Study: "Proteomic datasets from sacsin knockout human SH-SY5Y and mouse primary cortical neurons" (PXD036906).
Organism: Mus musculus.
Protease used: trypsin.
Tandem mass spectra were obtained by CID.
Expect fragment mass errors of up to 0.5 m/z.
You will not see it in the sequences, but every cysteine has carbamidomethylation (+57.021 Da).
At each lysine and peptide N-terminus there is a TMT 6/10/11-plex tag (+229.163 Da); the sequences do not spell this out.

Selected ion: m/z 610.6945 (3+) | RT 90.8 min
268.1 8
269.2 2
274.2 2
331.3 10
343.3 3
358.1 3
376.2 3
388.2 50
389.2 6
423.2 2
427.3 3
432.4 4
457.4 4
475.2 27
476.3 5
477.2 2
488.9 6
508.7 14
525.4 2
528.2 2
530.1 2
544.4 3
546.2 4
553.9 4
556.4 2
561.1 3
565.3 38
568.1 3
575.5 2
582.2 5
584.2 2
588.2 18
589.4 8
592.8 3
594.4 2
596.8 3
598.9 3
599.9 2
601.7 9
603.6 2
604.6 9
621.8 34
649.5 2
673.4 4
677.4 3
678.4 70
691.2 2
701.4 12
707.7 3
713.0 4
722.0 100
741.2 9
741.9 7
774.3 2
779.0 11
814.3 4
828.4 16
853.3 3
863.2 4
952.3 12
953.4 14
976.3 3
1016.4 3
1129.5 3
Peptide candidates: {"LPVANEYLLLSGGVR": "99%"}
Theoretical neutral mass: 1829.0614 Da
Mass error: +0.2 ppm
Explained intensity: 74%
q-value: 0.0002
Taxon: Mus musculus
Precursor neutral mass: 1829.062 Da
Order not fixed by the main ion series: P2-N5, E6-Y7
Marked peaks:
- y2, 274.2
- y3, 331.3
- b1, 343.3
- y4, 388.2
- y4 isotope, 389.2
- y5, 475.2
- y5 isotope, 476.3
- b7^2, 508.7
- y10^2, 553.9
- b8^2, 565.3
- y6, 588.2
- y6 isotope, 589.4
- p-H2O^3, 604.6
- b9^2, 621.8
- b10^2, 678.4
- y7, 701.4
- b11^2, 722.0
- b12-H2O^2, 741.2
- b13^2, 779.0
- b14^2, 828.4
- b7, 1016.4
- b8, 1129.5